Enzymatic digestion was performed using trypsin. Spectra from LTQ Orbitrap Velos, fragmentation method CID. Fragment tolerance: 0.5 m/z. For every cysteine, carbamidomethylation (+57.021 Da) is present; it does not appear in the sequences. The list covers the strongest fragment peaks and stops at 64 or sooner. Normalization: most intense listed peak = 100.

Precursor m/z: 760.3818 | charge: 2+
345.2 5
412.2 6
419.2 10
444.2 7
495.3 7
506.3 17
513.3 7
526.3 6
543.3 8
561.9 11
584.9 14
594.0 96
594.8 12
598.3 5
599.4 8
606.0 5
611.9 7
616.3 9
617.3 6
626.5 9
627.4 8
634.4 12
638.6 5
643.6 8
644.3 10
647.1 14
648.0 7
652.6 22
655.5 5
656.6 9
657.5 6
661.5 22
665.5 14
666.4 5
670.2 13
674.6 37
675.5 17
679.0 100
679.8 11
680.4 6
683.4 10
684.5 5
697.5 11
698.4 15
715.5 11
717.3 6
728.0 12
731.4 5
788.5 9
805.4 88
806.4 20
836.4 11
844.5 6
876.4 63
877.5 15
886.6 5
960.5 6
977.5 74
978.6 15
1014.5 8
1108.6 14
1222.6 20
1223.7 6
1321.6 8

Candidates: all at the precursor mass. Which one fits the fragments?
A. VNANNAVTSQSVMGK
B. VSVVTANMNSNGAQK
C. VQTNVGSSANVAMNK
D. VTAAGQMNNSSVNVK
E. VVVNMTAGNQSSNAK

Best fit: E
b and y ions with a match: 3 for A, 0 for B, 5 for C, 0 for D and 17 for E.

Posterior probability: 99%
Peak labels: b4+ at 412.2 | y4+ at 419.2 | y5+ at 506.3 | b5-NH3+ at 526.3 | b5+ at 543.3 | y12++ at 611.9 | y6-H2O+ or a6+ at 616.3 | b6-H2O+ at 626.5 | y6+ at 634.4 | b6+ at 644.3 | y13++ at 661.5 | b7-H2O+ at 697.5 | b7-NH3+ at 698.4 | b7+ at 715.5 | y7-NH3+ at 731.4 | y8-NH3+ at 788.5 | y8+ at 805.4 | y8+ isotope at 806.4 | y9+ at 876.4 | y9+ isotope at 877.5 | b9+ at 886.6 | y10-NH3+ at 960.5 | y10+ at 977.5 | y10+ isotope at 978.6 | b10+ at 1014.5 | y11+ at 1108.6 | y12+ at 1222.6 | y12+ isotope at 1223.7 | y13+ at 1321.6